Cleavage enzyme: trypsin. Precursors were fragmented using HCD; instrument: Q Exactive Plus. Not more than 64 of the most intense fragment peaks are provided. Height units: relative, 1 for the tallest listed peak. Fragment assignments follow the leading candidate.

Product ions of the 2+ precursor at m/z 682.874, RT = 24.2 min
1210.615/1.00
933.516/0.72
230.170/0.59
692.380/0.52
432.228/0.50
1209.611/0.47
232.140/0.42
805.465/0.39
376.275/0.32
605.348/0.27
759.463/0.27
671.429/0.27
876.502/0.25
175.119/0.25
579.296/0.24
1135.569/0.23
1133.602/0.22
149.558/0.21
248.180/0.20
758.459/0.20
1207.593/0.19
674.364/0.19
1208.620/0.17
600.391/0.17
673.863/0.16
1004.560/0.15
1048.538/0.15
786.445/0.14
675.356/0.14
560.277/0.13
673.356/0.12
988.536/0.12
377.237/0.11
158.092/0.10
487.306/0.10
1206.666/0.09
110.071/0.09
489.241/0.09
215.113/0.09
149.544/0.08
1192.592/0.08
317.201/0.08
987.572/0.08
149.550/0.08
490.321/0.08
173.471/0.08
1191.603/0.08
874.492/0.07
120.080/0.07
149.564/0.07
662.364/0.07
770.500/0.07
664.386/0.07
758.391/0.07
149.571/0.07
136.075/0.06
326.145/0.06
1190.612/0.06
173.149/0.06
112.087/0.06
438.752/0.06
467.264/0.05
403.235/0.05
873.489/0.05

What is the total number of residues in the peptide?
Length: 11 residues.

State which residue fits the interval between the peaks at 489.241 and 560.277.
The difference is 71.036, which corresponds to alanine (A), residue mass 71.037.

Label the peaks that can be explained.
[(112.09, "R-NH3 immonium"), (120.08, "F immonium"), (158.09, "y1-NH3"), (175.12, "y1"), (215.11, "y2-NH3"), (230.17, "intact tag"), (232.14, "y2"), (317.20, "b1"), (432.23, "b2"), (467.26, "y9²⁺"), (489.24, "y5"), (560.28, "y6"), (579.30, "b3"), (664.39, "a4"), (673.36, "y7"), (673.86, "p-H2O²⁺"), (674.36, "p-H2O²⁺ M+1"), (692.38, "b4"), (786.45, "y8"), (805.47, "b5"), (876.50, "b6"), (933.52, "b7"), (1004.56, "b8"), (1048.54, "y10"), (1133.60, "b9"), (1190.61, "b10")]

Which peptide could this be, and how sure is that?
(tmt)-SDFLLAGAEGR
Match probability: 99%

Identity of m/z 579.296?
The peak at m/z 579.296 is the ion b3, which here means the first 3 residues (SDF), charge 1+.

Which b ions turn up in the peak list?
b1, b2, b3, b4, b5, b6, b7, b8, b9 and b10.